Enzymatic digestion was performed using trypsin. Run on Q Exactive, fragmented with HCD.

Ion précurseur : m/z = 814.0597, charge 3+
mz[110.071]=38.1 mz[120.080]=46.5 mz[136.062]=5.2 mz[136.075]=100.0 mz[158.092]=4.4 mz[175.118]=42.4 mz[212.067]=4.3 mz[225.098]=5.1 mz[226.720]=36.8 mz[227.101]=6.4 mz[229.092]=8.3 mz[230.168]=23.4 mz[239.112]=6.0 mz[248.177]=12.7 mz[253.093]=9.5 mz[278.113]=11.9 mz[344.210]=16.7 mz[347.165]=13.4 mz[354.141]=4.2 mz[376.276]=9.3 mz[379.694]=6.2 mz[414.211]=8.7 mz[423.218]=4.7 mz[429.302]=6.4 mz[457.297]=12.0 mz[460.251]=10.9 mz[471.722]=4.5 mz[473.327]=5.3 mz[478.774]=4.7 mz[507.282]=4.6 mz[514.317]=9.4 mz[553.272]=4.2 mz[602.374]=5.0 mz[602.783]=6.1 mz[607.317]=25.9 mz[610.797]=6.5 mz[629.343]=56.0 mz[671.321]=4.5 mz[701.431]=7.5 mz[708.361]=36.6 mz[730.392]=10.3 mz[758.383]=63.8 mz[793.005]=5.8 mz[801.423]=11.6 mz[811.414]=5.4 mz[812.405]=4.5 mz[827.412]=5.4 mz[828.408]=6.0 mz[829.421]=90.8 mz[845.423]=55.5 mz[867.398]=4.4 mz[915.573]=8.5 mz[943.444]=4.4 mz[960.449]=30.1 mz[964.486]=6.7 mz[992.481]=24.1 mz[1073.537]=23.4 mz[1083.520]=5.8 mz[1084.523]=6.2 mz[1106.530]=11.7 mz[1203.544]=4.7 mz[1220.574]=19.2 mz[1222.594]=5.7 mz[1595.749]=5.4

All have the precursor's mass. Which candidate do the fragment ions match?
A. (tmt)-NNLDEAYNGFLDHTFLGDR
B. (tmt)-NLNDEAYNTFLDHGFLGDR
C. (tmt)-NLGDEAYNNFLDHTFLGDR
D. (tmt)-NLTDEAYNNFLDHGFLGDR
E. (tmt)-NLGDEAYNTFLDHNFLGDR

The answer is C. Totals of matched b and y ions: 13 for A, 8 for B, 20 for C, 8 for D and 12 for E.

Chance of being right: 0.99
Interpreted peaks: y1 (175.12) | y3 (347.17) | y4 (460.25) | y5 (607.32) | y6 (708.36) | y7 (845.42) | y7^2 (423.22) | y8 (960.45) | y9 (1073.54) | y10^2 (610.80) | b1 (344.21) | b2 (457.30) | b3 (514.32) | b4 (629.34) | b5 (758.38) | b6 (829.42) | b7 (992.48) | b8 (1106.53) | b9 (1220.57) | b12 (1595.75) | y1-NH3 (158.09) | y7-H2O (827.41) | y7-NH3 (828.41) | y7-H2O^2 (414.21) | y8-H2O^2 (471.72) | b6-H2O (811.41) | b6-NH3 (812.41) | b9-NH3 (1203.54) | a2 (429.30) | a5 (730.39) | a6 (801.42) | a7 (964.49) | internal DH-CO (225.10) | internal NN (229.09) | internal HT (239.11) | internal DH (253.09) | internal YN (278.11) | internal DHT (354.14) | imm H (110.07) | imm F (120.08) | imm Y (136.08) | intact tag (230.17)